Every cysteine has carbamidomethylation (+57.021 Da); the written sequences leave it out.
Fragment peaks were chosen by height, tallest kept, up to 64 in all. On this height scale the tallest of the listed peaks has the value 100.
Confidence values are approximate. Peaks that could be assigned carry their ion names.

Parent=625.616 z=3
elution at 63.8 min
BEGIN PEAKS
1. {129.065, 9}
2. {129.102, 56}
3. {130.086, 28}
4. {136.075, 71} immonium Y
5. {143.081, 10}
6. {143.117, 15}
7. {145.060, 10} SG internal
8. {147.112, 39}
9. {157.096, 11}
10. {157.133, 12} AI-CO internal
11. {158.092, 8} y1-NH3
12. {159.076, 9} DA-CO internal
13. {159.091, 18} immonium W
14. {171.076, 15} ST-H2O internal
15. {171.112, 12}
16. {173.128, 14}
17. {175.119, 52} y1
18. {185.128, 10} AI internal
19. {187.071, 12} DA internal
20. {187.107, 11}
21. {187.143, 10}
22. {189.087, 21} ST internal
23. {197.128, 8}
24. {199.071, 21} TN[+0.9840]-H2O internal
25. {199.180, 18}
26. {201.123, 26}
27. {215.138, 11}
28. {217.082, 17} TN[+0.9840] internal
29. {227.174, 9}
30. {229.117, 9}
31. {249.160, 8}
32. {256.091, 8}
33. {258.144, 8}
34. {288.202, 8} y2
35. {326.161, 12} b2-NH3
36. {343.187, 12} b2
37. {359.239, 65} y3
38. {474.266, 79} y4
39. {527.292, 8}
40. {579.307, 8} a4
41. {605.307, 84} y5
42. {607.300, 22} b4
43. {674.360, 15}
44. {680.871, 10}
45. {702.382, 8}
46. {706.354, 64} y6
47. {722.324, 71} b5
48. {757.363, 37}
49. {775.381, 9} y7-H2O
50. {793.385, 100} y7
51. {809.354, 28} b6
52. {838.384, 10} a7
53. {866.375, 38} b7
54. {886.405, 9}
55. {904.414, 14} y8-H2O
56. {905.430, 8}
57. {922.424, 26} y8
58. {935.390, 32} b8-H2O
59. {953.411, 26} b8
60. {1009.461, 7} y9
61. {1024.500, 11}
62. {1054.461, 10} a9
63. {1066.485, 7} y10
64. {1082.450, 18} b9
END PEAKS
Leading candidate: WRYTN[+0.9840]SGSESTMDAIR
Assignment confidence: secure, 98%
Formula: C78H119N23O29S | Intensity explained: 71% | Bonds covered: 13 of 15 | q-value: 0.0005 | Precursor neutral mass: 1873.826 Da | Stretches of unproven order: W1-R2, Y3-T4

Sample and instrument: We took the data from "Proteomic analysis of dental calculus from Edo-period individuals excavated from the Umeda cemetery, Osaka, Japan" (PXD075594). Recorded for this sample: organism: Homo sapiens; material: dental calculus (archaeological). Protease: trypsin. MS2 spectra: HCD, acquired on Q Exactive Plus.